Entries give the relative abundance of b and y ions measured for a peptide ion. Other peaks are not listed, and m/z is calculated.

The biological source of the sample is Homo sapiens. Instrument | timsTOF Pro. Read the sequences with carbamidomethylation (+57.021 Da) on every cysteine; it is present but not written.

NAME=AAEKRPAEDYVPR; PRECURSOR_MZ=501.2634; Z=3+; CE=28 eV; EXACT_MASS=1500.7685
(272.172 446) y2
(371.240 527) y3
(400.219 245) b4
(427.230 427) b8++
(473.735 427) y8++
(484.743 791) b9++
(534.303 636) y4
(551.786 955) y9++
(556.320 191) b5
(566.275 200) b10++
(615.833 482) y10++
(649.330 354) y5
(653.373 609) b6
(680.354 1000) y11++
(715.873 491) y12++
(778.373 427) y6
(849.410 446) y7
(853.453 245) b8
(946.463 327) y8

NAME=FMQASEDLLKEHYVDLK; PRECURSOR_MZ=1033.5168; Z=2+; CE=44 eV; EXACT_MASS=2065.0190
(474.292 700) y4
(478.212 550) b4
(565.244 167) b5
(637.356 650) y5
(774.414 200) y6
(809.313 600) b7
(903.457 1000) y7
(922.398 717) b8
(1031.552 667) y8
(1257.720 183) y10
(1292.619 150) b11
(1429.678 167) b12
(1588.822 150) y13

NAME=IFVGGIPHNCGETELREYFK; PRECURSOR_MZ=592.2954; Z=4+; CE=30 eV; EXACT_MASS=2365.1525
(261.160 620) b2
(457.245 310) y3
(474.271 563) b5
(586.287 1000) y4
(641.306 1000) b12++
(684.408 352) b7
(742.388 437) y5
(841.883 578) y13++
(855.472 972) y6
(890.410 268) y14++
(984.515 479) y7
(1003.973 690) y17++
(1545.700 930) y12

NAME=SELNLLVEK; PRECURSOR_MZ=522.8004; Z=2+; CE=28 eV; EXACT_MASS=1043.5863
(217.082 844) b2
(330.166 271) b3
(375.224 406) y3
(444.209 458) b4
(488.308 406) y4
(557.293 406) b5
(601.392 94) y5
(715.435 625) y6
(828.519 1000) y7
(957.562 115) y8